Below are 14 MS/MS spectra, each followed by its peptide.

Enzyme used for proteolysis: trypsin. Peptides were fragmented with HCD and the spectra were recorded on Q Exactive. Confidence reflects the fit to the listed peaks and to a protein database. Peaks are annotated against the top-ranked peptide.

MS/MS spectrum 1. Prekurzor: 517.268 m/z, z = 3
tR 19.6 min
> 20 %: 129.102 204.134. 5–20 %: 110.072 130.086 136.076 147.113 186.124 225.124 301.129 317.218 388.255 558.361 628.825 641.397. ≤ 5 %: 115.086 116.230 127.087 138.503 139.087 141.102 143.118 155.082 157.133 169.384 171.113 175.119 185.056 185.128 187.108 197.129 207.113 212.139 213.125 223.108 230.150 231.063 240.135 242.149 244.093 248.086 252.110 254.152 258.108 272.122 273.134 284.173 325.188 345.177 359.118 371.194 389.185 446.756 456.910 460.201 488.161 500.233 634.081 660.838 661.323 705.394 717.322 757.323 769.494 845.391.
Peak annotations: y1 (147.113), y2 (204.134), y3 (317.218), y4 (388.255), y6 (558.361), y7 (705.394), b2 (230.150), b3 (345.177), b4 (460.201), y1-H2O (129.102), y1-NH3 (130.086), y2-H2O (186.124), y2-NH3 (187.108), y7-CH4SO (641.397), y8-CH4SO (769.494), b2-H2O (212.139), b2-NH3 (213.125), internal GIA (242.149), internal DDQ (359.118), internal M(+15.99)GIA (389.185), internal DDQE (488.161)
Top candidate: TKDDQEKM(+15.99)GIALGK (confidence 99%)
Theoretical neutral mass: 1548.7818 Da; Measured neutral mass: 1548.782 Da; Order not fixed by the main ion series: T1-K2, Q5-K7, G9-I10

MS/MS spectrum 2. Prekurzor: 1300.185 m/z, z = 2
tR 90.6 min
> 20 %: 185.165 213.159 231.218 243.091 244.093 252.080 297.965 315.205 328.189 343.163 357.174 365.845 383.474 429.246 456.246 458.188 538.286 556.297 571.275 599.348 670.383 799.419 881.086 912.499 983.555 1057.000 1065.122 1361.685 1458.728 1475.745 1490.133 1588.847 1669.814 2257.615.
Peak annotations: y3 (315.205), y4 (429.246), y6 (599.348), y7 (670.383), y8 (799.419), y9 (912.499), y10 (983.555), y13 (1361.685), y14 (1475.745), y15 (1588.847), b2 (213.159), b3 (328.189), b4 (456.246), y14-NH3 (1458.728), b5-NH3 (538.286), b15-H2O (1669.814), a2 (185.165), internal DQ (244.093), internal DQV (343.163), internal LDQ (357.174), internal DQVD (458.188)
Top candidate: VLDQVDLDLINTNYALEAGLNPAK (confidence 99%)
Theoretical neutral mass: 2598.3541 Da; Measured neutral mass: 2598.355 Da; Order not fixed by the main ion series: V1-L2, V5-L9, T12-Y14, G19-L20, P22-K24

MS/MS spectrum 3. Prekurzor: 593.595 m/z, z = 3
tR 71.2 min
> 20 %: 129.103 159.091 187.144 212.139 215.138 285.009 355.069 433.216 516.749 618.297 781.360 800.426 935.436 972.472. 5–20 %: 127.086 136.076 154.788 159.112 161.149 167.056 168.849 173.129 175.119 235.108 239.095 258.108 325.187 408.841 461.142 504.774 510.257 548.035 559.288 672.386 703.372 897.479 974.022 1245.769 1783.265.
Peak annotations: y1 (175.119), y5 (433.216), y7 (618.297), y8 (781.360), y10 (935.436), y11^2 (516.749), immonium Y (136.076), immonium W (159.091)
Top candidate: AGWDMWPGPYGQGGGSR (confidence 90%)
Theoretical neutral mass: 1777.7631 Da; Measured neutral mass: 1777.763 Da; Order not fixed by the main ion series: A1-W6, G8-P9, G11-Q12, G13-S16

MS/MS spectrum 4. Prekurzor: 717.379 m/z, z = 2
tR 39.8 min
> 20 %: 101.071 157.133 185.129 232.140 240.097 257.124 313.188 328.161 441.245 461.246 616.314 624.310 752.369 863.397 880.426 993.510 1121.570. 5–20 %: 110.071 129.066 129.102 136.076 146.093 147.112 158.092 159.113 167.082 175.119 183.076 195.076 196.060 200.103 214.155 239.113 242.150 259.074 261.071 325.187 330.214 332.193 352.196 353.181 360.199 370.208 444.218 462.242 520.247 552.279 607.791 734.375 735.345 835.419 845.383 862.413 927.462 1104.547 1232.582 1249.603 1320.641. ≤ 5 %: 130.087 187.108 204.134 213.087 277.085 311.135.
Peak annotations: y1 (175.119), y2 (232.140), y3 (360.199), y4 (461.246), y5 (624.310), y6 (752.369), y7 (880.426), y8 (993.510), y9 (1121.570), b2 (185.129), b3 (313.188), b4 (441.245), y1-NH3 (158.092), y4-NH3 (444.218), y6-NH3 (735.345), y7-H2O (862.413), y7-NH3 (863.397), y9-NH3 (1104.547), y9-H2O^2 (552.279), y10-H2O^2 (616.314), a2 (157.133), internal AQ (200.103), internal QI-CO (214.155), internal QI (242.150), internal QQ (257.124), internal AQQ (328.161), internal QQI (370.208), immonium Q (101.071), immonium Y (136.076)
Top candidate: IAQQIQQYTQGR (confidence 99%)
Theoretical neutral mass: 1432.7423 Da; Measured neutral mass: 1432.743 Da; Order not fixed by the main ion series: I1-A2

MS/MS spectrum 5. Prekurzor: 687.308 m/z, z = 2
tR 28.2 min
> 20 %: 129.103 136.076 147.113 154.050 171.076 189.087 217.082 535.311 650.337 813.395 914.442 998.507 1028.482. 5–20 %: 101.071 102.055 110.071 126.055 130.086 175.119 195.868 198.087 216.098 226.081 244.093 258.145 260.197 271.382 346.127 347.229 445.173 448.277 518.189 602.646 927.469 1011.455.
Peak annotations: y1 (147.113), y2 (260.197), y3 (347.229), y4 (448.277), y5 (535.311), y6 (650.337), y7 (813.395), y8 (914.442), y9 (1028.482), b2 (217.082), b3 (346.127), y1-H2O (129.103), y1-NH3 (130.086), y9-NH3 (1011.455), a2 (189.087), internal NT-H2O (198.087), internal NT (216.098), internal EN-H2O (226.081), internal EN (244.093), immonium E (102.055), immonium Y (136.076)
Top candidate: SEENTYDSTSIK (confidence 99%)
Theoretical neutral mass: 1372.5994 Da; Measured neutral mass: 1372.601 Da; Order not fixed by the main ion series: S1-E2

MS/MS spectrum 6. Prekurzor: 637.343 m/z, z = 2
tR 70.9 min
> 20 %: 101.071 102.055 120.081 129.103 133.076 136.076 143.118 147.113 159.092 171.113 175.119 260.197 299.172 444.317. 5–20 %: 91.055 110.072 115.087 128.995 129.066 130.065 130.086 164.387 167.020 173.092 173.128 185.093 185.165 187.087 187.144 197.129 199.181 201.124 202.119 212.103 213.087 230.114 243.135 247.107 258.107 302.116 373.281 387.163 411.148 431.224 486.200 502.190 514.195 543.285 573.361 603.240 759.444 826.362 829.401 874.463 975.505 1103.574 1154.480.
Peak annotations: y1 (147.113), y2 (260.197), y3 (373.281), y4 (444.317), y5 (573.361), y6 (759.444), y7 (874.463), y9 (1103.574), b2 (171.113), b3 (299.172), y1-H2O (129.103), y1-NH3 (130.086), y9-H2O^2 (543.285), a2 (143.118), internal DWEA (502.190), immonium Q (101.071), immonium E (102.055), immonium W (159.092)
Top candidate: AVQTDWEALLK (confidence 99%)
Theoretical neutral mass: 1272.6714 Da; Measured neutral mass: 1272.671 Da; Order not fixed by the main ion series: A1-V2

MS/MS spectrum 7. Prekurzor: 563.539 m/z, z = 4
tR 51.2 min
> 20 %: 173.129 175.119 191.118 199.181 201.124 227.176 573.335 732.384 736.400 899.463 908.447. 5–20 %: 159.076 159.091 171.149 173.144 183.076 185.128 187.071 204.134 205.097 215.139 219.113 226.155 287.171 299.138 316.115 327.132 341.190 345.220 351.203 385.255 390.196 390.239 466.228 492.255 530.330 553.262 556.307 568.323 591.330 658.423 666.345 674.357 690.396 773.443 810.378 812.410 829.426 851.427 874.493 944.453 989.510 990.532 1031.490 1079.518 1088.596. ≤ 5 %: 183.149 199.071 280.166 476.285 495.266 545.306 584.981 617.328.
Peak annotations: y1 (175.119), y4 (530.330), y5 (658.423), y6 (773.443), y7 (874.493), y8 (989.510), y8^2 (495.266), y9 (1088.596), y12^2 (674.357), y14^2 (812.410), b2 (201.124), a2 (173.129)
Top candidate: SISDPKFETGTVDTDKELLR (confidence 99%)
Theoretical neutral mass: 2250.1380 Da; Measured neutral mass: 2250.127 Da; Order not fixed by the main ion series: S1-I2, S3-K6, F7-E8, T9-T11, E17-L19

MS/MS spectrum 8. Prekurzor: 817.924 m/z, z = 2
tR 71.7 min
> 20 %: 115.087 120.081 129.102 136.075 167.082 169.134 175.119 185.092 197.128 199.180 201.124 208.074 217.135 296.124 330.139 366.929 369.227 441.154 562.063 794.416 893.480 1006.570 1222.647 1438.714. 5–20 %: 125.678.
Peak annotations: y1 (175.119), y7 (794.416), y8 (893.480), y9 (1006.570), y11 (1222.647), y13 (1438.714), b2 (197.128), a2 (169.134), internal PS-H2O (167.082), internal PS (185.092), immonium F (120.081)
Top candidate: VPSESELVSQLGFSR (confidence 90%)
Theoretical neutral mass: 1633.8312 Da; Measured neutral mass: 1633.833 Da; Order not fixed by the main ion series: V1-P2, S3-E4, S5-E6, S9-S14

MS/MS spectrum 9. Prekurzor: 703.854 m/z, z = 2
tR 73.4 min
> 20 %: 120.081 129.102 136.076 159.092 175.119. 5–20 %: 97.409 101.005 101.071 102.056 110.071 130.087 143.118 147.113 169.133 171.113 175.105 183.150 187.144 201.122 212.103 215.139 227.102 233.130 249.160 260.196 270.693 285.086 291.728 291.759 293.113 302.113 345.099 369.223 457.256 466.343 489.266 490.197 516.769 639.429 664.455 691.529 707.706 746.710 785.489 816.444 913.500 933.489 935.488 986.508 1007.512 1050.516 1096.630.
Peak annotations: y1 (147.113), y2 (260.196), y4 (489.266), y8 (935.488), y9 (1050.516), b2 (171.113), y1-H2O (129.102), y1-NH3 (130.087), y9-CH4SO (986.508), a2 (143.118), internal M(+15.99)IND (490.197), immonium W (159.092)
Top candidate: GLWDSVM(+15.99)INDLK (confidence 99%)
Theoretical neutral mass: 1405.6912 Da; Measured neutral mass: 1405.693 Da; Order not fixed by the main ion series: G1-L2, S5-I8, N9-D10

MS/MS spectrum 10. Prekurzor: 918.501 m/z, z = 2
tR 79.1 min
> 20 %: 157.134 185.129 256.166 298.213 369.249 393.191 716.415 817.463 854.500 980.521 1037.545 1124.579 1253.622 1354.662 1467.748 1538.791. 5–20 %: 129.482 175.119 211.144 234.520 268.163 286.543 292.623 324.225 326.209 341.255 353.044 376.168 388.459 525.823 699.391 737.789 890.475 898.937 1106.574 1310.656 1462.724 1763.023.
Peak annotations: y1 (175.119), y3 (393.191), y6 (716.415), y7 (817.463), y8 (980.521), y9 (1037.545), y10 (1124.579), y11 (1253.622), y12 (1354.662), y13 (1467.748), y14 (1538.791), b2 (185.129), b3 (298.213), b4 (369.249), y3-NH3 (376.168), y6-NH3 (699.391), y10-H2O (1106.574), a2 (157.134), a4 (341.255), internal PL (211.144)
Top candidate: AIIALTESGYTPLIMSR (confidence 99%)
Theoretical neutral mass: 1834.9863 Da; Measured neutral mass: 1834.987 Da; Order not fixed by the main ion series: A1-I2, P12-I14, M15-S16

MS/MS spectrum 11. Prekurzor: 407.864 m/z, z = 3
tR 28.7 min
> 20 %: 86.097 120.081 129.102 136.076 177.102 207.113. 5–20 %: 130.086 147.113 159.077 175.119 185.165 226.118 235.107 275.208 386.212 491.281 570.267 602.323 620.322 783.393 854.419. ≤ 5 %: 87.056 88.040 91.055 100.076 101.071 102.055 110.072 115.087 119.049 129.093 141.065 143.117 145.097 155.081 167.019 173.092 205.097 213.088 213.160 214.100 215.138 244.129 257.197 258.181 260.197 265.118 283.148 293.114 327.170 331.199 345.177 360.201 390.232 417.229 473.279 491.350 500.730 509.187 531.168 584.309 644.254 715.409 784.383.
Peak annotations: y1 (147.113), y2 (275.208), y3 (390.232), y4 (491.281), y5 (620.322), y6 (783.393), y7 (854.419), b2 (205.097), y1-H2O (129.102), y1-NH3 (130.086), y2-H2O (257.197), y2-NH3 (258.181), y4-H2O (473.279), y5-H2O (602.323), y8-NH3^2 (500.730), a2 (177.102), internal YA-CO (207.113), internal YA (235.107), internal DK (244.129), internal YE-CO (265.118), internal YE (293.114), internal TDK (345.177), internal YETD (509.187), immonium D (88.040), immonium E (102.055), immonium F (120.081), immonium Y (136.076)
Top candidate: GFYAYETDKK (confidence 99%)
Theoretical neutral mass: 1220.5714 Da; Measured neutral mass: 1220.570 Da; Order not fixed by the main ion series: G1-F2

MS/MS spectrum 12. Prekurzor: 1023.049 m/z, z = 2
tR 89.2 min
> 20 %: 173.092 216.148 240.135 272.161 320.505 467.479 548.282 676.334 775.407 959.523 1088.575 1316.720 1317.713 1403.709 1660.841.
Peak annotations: y6 (548.282), y7 (676.334), y8 (775.407), y10 (959.523), y11 (1088.575), y14 (1403.709), y17 (1660.841), b2 (173.092), b3 (272.161)
Top candidate: TAVIGSLSDIEAIVQGSAGTR (confidence 90%)
Theoretical neutral mass: 2044.0800 Da; Measured neutral mass: 2044.083 Da; Order not fixed by the main ion series: T1-A2, G5-L7, S8-I10, A12-I13, G16-R21

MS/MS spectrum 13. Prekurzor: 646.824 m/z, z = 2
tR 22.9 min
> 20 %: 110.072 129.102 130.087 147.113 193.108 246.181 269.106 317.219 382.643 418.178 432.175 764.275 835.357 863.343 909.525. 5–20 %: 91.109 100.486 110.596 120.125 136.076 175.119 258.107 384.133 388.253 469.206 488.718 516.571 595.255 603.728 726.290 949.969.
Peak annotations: y1 (147.113), y2 (246.181), y3 (317.219), b2 (269.106), b3 (384.133), b6 (764.275), b6^2 (382.643), b7 (863.343), b7^2 (432.175), b8^2 (488.718), y1-H2O (129.102), y1-NH3 (130.087), immonium H (110.072)
Top candidate: HMDHENVIAVK (confidence 99%)
Theoretical neutral mass: 1291.6343 Da; Measured neutral mass: 1291.633 Da; Order not fixed by the main ion series: H1-M2, H4-N6

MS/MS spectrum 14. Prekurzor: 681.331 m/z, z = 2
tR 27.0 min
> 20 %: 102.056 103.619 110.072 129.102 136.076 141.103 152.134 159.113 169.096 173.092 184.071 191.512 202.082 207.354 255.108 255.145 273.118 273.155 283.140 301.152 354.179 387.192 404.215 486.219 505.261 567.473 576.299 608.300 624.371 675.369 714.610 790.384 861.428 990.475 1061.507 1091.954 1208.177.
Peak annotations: y3 (404.215), y4 (505.261), y5 (576.299), y6 (675.369), y7 (790.384), y8 (861.428), y9 (990.475), y10 (1061.507), b3 (202.082), b4 (301.152), y1-H2O (129.102), y3-NH3 (387.192), b3-H2O (184.071), b4-H2O (283.140), b5-H2O (354.179), a4 (273.155), internal AT (173.092), immonium E (102.056)
Top candidate: GGSVAEADVATQEK (confidence 99%)
Theoretical neutral mass: 1360.6470 Da; Measured neutral mass: 1360.647 Da; Order not fixed by the main ion series: G1-S3, Q12-K14